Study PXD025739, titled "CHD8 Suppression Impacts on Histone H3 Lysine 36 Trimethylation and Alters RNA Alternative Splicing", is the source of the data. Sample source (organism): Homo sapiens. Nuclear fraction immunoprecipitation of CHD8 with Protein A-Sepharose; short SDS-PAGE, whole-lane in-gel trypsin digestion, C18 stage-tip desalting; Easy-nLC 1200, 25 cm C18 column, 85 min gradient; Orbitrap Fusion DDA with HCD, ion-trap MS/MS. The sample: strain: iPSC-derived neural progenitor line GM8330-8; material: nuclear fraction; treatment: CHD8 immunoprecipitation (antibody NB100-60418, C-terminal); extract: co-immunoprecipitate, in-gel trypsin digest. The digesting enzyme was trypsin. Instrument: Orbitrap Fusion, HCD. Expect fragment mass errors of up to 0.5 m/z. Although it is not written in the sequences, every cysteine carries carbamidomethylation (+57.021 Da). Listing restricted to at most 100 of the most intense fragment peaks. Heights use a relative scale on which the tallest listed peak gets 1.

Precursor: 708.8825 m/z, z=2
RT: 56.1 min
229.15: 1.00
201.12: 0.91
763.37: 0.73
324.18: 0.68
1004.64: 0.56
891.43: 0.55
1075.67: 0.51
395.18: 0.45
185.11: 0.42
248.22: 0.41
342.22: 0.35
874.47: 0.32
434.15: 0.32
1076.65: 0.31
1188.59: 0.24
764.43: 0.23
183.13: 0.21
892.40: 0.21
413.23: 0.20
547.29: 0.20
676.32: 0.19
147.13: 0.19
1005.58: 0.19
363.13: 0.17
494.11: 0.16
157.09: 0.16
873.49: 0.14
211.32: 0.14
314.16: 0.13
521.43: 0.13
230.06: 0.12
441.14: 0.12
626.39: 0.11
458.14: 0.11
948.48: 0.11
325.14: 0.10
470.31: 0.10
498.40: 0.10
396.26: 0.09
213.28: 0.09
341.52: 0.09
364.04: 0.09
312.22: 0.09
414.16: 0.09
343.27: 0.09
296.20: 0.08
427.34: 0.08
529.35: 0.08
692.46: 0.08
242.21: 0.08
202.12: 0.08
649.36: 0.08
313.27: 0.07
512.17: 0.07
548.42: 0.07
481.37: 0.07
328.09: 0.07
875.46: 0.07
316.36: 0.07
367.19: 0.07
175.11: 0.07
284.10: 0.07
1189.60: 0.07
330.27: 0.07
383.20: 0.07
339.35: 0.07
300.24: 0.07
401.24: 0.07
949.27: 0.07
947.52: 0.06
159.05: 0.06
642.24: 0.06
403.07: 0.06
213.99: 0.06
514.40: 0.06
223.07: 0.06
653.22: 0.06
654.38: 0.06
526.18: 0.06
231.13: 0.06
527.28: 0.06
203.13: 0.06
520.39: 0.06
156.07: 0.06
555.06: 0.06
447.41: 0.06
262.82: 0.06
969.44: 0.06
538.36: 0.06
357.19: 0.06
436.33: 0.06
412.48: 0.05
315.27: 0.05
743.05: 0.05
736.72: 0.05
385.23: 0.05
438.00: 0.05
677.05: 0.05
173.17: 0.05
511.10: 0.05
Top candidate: Q(deam)VLALQSQ(deam)LADTK
Confidence: very high, 99%
Also possible: none
Precursor error: -0.2 ppm
Explained intensity: 62%
Backbone bonds with an ion: 11 of 12
Peak annotations:
mz,ion
147.13,y1
201.12,a2
229.15,b2
248.22,y2
314.16,a3
324.18,b3-H2O
342.22,b3
363.13,y3
385.23,a4
395.18,b4-H2O
413.23,b4
434.15,y4
498.40,a5
526.18,b5
529.35,y5-H2O or y10-H2O^2
538.36,y10^2
547.29,y5
548.42,y5 isotope
626.39,a6
654.38,b6
676.32,y6
763.37,y7
764.43,y7 isotope
873.49,y8-H2O
891.43,y8
892.40,y8 isotope
1004.64,y9
1005.58,y9 isotope
1075.67,y10
1076.65,y10 isotope
1188.59,y11
1189.60,y11 isotope